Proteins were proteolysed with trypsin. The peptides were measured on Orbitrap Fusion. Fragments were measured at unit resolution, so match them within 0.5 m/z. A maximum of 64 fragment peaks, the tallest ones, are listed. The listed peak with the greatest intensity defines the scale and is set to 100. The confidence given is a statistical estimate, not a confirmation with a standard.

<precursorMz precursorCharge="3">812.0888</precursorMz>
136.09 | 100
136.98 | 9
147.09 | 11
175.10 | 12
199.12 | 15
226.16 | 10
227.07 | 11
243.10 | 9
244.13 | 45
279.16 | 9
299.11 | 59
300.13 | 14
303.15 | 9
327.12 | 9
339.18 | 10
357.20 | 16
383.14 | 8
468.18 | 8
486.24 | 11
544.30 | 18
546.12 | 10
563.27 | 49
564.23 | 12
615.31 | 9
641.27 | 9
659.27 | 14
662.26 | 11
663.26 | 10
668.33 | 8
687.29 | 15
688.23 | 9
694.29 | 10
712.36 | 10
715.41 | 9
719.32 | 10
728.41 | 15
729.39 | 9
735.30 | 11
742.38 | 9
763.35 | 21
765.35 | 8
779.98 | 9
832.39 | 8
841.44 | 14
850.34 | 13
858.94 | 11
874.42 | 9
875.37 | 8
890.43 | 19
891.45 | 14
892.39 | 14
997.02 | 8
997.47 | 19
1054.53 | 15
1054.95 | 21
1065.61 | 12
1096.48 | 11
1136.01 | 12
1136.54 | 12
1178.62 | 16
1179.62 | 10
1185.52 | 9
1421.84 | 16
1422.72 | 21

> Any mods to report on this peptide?
None to report.

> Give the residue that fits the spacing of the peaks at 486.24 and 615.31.
For a gap of 129.07, the match is glutamate (E), with residue mass 129.04.

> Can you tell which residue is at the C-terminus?
Lysine, i.e. K.

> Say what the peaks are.
147.09 (y(1) +K), 244.13 (y(2) +P), 357.20 (y(3) +L), 486.24 (y(4) +E), 615.31 (y(5) +E), 728.41 (y(6) +L), 841.44 (y(7) +L), 1421.84 (y(12)), 779.98 (y(13)^2 +H), 997.47 (y(17)^2), 1054.53 (y(18)^2 +D), 327.12 (b(2) +YY), 1096.48 (b(18)^2), 226.16 (y(2)-H2O), 227.07 (y(2)-NH3), 339.18 (y(3)-H2O), 1065.61 (y(9)-H2O), 299.11 (a(2)), 136.09 (imm(Y)), 729.39 (y(6) isotope)

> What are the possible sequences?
{"YYDGTEFHPIKELLLEELPK": "near certain"}

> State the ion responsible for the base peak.
m/z 136.09 is due to imm(Y), that is, the immonium ion of tyrosine.

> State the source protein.
Uncharacterized protein (Tery_4957, Q10V53), residues 419 to 438.